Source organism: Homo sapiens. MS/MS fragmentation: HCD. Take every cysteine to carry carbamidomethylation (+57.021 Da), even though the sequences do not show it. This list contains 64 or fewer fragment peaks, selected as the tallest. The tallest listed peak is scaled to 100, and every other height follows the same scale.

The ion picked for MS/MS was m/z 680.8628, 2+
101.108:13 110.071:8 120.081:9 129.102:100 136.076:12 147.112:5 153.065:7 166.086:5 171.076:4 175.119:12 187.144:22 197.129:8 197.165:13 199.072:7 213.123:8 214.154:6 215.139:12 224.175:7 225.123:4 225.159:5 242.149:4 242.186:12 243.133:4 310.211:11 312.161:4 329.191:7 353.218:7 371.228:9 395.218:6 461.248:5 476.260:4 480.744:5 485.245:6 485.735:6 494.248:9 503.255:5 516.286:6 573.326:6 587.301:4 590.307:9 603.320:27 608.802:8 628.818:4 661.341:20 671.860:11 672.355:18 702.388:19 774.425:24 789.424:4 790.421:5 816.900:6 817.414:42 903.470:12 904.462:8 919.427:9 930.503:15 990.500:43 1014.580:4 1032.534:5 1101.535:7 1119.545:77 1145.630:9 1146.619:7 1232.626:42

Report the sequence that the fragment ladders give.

A precursor at m/z 680.8628 with charge 2+ means a neutral mass of 1359.711 Da.

Take water plus a proton (19.018) as the start and read the y series from the C-terminus:
y1 175.119: +156.101 = R
y3 329.191: +154.072 = possibly G + P
y4 476.260: +147.069 = F
y5 590.307: +114.047 = N
y6 661.341: +71.034 = A
y7 774.425: +113.084 = L/I
y8 903.470: +129.045 = E
y9 990.500: +87.030 = S
y10 1119.545: +129.045 = E
y11 1232.626: +113.081 = L/I
Gap between the last y ion and the whole peptide (MH+): 128.09 = K

We read the b series from the N-terminus, starting from a proton (1.007):
b2 242.186: +241.179 = possibly K + L/I
b3 371.228: +129.042 = E
b5 587.301: +216.073 = possibly D + T, or E + S
b? 1032.534: +445.233 = a gap that this step does not resolve
What is left from the last b ion to MH+ less water: 310.17 = a gap that this step does not resolve

That gives KLESELANF(154.072 Da)R; these steps do not settle the rest. L is written for L/I.

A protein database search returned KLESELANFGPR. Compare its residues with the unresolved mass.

154.072 Da is GP, whose residues add up to 154.074.
Whole peptide: calculated 1359.715 Da, measured 1359.711.

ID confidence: 99%
Explained peaks: 101.108 a1, 120.081 immonium F, 175.119 y1, 215.139 internal LE-CO, 224.175 b2-H2O, 225.123 internal LE-H2O, 225.159 b2-NH3, 242.186 b2, 243.133 internal LE, 329.191 y3, 353.218 b3-H2O, 371.228 b3, 476.260 y4, 587.301 b5, 590.307 y5, 661.341 y6, 671.860 parent-H2O(2+), 672.355 parent-NH3(2+), 774.425 y7, 903.470 y8, 990.500 y9, 1032.534 b9, 1101.535 y10-H2O, 1119.545 y10, 1232.626 y11